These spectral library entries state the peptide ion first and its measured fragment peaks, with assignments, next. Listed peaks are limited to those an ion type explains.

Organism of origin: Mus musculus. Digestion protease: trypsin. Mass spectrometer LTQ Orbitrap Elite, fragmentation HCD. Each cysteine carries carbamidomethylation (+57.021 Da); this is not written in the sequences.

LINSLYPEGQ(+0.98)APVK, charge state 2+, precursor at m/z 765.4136
129.102 <15> [y1-H2O]
136.075 <27> [imm. Y]
147.112 <18> [y1]
169.097 <8> [int(AP)]
169.133 <15> [int(PV-CO)]
197.128 <11> [int(PV)]
199.109 <6> [int(PE-CO)]
199.180 <75> [a2]
202.083 <18> [int(NS)]
227.103 <13> [int(PE)]
227.175 <38> [b2]
228.134 <10> [int(IN)]
284.126 <8> [int(PEG)]
297.156 <27> [int(INS-H2O)]
315.167 <32> [int(INS)]
341.219 <11> [b3]
343.234 <54> [y3]
410.240 <29> [b4-H2O]
413.169 <16> [int(PEGQ(+0.98))]
414.272 <35> [y4]
428.249 <18> [b4]
484.205 <21> [int(PEGQ(+0.98)A)]
600.337 <18> [y6]
808.420 <8> [y8-H2O]
826.431 <100> [y8]
989.499 <58> [y9]
1102.579 <13> [y10]
1303.657 <13> [y12]
Confidence: 95%